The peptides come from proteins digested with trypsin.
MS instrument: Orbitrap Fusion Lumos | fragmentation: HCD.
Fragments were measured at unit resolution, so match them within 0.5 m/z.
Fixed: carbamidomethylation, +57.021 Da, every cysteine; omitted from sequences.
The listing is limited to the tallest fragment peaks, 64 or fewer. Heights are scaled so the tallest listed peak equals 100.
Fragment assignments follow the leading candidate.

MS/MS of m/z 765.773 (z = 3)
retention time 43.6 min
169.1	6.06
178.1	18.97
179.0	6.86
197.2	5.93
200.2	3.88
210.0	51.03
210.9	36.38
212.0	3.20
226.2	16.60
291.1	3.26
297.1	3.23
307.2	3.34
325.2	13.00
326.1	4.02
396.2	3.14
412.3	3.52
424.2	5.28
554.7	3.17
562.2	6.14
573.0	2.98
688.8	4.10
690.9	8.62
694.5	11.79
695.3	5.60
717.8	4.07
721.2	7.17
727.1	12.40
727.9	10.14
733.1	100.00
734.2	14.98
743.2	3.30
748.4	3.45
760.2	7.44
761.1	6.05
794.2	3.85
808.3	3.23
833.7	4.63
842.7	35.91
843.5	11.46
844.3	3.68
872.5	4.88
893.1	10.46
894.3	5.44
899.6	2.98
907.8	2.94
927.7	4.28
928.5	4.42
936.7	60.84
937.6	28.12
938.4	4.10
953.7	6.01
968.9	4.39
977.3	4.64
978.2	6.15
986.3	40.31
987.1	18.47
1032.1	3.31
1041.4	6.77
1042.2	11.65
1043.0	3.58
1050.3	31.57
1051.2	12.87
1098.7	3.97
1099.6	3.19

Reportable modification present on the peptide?
No.

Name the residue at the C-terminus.
It is lysine (K).

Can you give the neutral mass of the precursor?
(m/z − 1.00728) × 3 = 2294.297 Da.

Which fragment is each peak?
291.1 y3, 573.0 y11^2, 794.2 y15^2, 842.7 y16^2, 893.1 y17^2, 936.7 y18^2, 986.3 y19^2, 1050.3 y20^2, 1098.7 y21^2, 733.1 y21^3, 197.2 b2, 325.2 b3, 424.2 b4, 953.7 b18^2, 169.1 a2, 297.1 a3

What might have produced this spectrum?
VPQVSTPTLVEVSRNLGKVGSK
Assignment confidence: 99%
Runners-up: none

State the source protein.
Albumin (ALB, P02768), residues 439 to 460.

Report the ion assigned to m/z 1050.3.
The peak at m/z 1050.3 is assigned to y20^2, which represents the last 20 residues (QVSTPTLVEVSRNLGKVGSK), charge 2+.

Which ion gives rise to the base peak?
Identity of m/z 733.1: y21^3 - the last 21 residues (PQVSTPTLVEVSRNLGKVGSK), charge 3+.